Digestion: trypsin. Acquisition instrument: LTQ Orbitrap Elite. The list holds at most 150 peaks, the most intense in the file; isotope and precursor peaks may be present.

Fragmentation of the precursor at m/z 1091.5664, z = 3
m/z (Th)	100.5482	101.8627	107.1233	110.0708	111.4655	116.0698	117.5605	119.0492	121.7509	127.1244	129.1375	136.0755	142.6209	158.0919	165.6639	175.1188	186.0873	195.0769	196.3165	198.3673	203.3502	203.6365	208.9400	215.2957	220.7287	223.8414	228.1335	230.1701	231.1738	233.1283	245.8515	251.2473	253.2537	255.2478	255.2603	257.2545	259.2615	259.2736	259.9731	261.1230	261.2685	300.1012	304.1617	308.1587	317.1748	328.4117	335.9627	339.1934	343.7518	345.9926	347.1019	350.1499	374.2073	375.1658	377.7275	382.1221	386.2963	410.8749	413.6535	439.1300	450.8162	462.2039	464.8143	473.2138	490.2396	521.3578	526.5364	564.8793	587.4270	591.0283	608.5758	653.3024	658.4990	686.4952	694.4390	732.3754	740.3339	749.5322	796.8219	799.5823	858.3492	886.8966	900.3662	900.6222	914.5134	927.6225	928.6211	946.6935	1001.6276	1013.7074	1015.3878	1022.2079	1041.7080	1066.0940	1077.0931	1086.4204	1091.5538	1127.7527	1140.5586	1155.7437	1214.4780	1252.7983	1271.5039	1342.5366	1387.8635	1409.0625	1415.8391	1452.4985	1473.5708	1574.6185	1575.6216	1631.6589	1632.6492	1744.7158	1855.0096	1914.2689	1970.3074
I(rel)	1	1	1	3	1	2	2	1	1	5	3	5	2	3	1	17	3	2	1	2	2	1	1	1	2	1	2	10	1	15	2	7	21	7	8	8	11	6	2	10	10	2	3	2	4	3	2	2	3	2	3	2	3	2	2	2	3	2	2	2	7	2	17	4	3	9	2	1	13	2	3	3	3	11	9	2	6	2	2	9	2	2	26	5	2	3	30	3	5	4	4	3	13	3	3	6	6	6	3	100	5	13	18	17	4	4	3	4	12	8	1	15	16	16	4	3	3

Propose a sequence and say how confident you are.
{"(+229.16)-K(+229.16)VIEINPYLLGTMAGGAADC(+57.02)SYWER": "almost certain, 99%"}

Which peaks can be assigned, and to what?
reporter ion (127.1244), reporter ion (129.1375), imm(Y) (136.0755), y1-NH3+ (158.0919), y1+ (175.1188), int AGG (186.0873), int IN (228.1335), intact tag (230.1701), intact tag M+1 (231.1738), int PY-CO (233.1283), int PY (261.1230), y2+ (304.1617), b2++ (343.7518), int ADC(+57.02) (347.1019), int YW (350.1499), int PYL (374.2073), int NPY (375.1658), b4++ (464.8143), y3-NH3+ (473.2138), y3+ (490.2396), b5++ (521.3578), b1+ (587.4270), y4+ (653.3024), a2+ (658.4990), b2+ (686.4952), y5+ (740.3339), b3+ (799.5823), y6+ (900.3662), a4+ (900.6222), b4+ (928.6211), a5+ (1013.7074), y7+ (1015.3878), b5+ (1041.7080), y8+ (1086.4204), a6+ (1127.7527), b6+ (1155.7437), y10+ (1214.4780), b7+ (1252.7983), y11+ (1271.5039), y12+ (1342.5366), a8+ (1387.8635), b8+ (1415.8391), y13+ (1473.5708), y14+ (1574.6185), y14+ M+1 (1575.6216), y15+ (1631.6589), y15+ M+1 (1632.6492), y16+ (1744.7158)